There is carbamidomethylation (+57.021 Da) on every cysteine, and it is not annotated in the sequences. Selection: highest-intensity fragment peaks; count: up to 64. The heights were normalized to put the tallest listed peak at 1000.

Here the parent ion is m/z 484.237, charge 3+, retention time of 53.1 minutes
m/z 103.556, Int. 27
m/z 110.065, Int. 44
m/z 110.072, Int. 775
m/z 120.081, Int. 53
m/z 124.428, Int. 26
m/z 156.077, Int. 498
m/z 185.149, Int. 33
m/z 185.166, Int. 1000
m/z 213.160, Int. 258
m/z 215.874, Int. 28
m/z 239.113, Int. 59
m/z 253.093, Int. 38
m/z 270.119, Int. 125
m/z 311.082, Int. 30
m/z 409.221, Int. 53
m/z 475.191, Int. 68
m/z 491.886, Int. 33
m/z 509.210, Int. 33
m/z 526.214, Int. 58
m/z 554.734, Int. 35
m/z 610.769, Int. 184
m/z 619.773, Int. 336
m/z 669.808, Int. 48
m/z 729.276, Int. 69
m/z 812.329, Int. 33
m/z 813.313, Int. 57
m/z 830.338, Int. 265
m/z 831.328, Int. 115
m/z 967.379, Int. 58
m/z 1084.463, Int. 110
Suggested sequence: LVLGTHTSDEQNH (prob. 99%)
Modified residues: none
Formula: C60H95N19O23
Share of listed intensity explained: 87%
Observed mass: 1449.689 Da
Order taken from the database: L1-V2, L3-T5, S8-Q11
What each peak is: 156.077 (y1), 270.119 (y2), 729.276 (y6), 830.338 (y7), 967.379 (y8), 619.773 (y11++), 213.160 (b2), 253.093 (y2-NH3), 509.210 (y4-H2O), 812.329 (y7-H2O), 813.313 (y7-NH3), 475.191 (y8-H2O++), 526.214 (y9-NH3++), 610.769 (y11-H2O++), 185.166 (a2), 239.113 (int(TH)), 409.221 (int(LGTH)), 110.072 (H immonium)

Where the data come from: The origin of the sample is Homo sapiens. Fragmented by HCD.